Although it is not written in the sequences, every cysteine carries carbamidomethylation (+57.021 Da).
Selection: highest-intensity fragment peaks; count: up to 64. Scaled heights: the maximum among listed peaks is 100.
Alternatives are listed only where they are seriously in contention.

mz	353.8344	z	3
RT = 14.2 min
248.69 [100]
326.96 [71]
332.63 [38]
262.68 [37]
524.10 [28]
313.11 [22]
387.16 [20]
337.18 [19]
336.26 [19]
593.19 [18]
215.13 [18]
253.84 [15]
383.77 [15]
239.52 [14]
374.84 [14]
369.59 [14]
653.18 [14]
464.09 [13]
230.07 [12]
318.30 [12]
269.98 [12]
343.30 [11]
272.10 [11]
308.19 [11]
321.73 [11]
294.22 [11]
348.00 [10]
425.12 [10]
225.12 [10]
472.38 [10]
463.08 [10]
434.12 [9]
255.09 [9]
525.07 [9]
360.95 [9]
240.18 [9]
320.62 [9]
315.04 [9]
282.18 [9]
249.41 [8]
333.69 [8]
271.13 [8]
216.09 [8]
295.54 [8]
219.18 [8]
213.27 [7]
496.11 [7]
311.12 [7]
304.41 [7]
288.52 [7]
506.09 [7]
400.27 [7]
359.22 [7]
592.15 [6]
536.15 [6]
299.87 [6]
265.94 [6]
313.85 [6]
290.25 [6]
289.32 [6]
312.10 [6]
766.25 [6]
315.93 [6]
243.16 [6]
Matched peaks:
  262.68 b4^2
  272.10 b2
  294.22 y2
  326.96 b5^2
  337.18 y5^2
  348.00 prec-H2O^3
  359.22 a3
  383.77 b6^2
  387.16 b3
  524.10 b4
  525.07 b4 isotope
  536.15 y4
  653.18 b5
  766.25 b6
Candidate sequences:
* DRDHELM(ox)K [firm]
Mods: oxidation on M7; Monoisotopic mass: 1058.4815 Da; Mass error: -0.1 ppm; Share of listed intensity explained: 30%; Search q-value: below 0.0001; Species: Bacillus subtilis; Measured neutral mass: 1058.481 Da; Order not shown by the fragments: D1-R2, M7-K8

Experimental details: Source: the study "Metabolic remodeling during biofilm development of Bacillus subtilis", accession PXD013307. Organism of origin: Bacillus subtilis subsp. subtilis NCIB 3610 = ATCC 6051 = DSM 10. Sample details: strain: NCIB 3610; material: pellicle biofilm cells; time: 32 h. Protease for the digest: trypsin. Acquired with HCD fragmentation. The fragment scans are low resolution (about ±0.5 m/z).